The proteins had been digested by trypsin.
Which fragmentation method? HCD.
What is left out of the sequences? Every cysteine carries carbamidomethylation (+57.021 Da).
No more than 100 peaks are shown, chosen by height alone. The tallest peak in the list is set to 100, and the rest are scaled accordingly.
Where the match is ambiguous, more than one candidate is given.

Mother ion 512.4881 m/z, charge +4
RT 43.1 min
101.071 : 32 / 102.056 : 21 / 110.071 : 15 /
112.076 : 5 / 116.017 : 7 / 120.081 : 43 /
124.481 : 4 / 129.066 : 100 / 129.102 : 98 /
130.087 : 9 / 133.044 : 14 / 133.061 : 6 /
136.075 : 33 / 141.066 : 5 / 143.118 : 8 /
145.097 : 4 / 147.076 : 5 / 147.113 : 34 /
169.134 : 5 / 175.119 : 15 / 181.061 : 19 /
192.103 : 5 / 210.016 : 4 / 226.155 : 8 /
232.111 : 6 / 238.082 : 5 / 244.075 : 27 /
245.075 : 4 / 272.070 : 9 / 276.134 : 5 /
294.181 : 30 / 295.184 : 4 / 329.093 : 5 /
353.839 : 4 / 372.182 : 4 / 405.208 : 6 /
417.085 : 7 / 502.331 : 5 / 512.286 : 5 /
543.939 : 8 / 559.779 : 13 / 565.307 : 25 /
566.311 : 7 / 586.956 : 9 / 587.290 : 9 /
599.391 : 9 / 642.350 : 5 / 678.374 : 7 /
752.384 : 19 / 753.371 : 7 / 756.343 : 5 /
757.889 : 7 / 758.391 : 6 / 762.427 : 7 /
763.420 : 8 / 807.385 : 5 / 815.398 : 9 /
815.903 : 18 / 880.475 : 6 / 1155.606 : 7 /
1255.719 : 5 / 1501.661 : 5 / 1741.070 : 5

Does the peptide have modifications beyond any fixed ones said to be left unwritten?
Modifications to report: none.

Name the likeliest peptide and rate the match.
ECGADCAKFQKSELEFK
How sure: 99%

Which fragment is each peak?
101.071,imm Q
102.056,a1
120.081,imm F
129.102,y1-H2O
130.087,y1-NH3
133.044,imm C(cam)
147.113,y1
272.070,b2-H2O
294.181,y2
295.184,y2+i
329.093,b3-H2O
405.208,y3-H2O
543.939,y13^3
642.350,y10^2
752.384,y6
757.889,y12^2
758.391,y12^2+i
815.398,y13^2
880.475,y7
1155.606,y9

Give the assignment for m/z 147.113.
Ion: y1. m/z: 147.113. Corresponds to the last residue (K), charge 1+.

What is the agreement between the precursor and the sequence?
The m/z calculates to 512.4869, so the error is +2.3 ppm.

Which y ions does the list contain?
y1, y2, y6, y7, y9, y10, y12 and y13.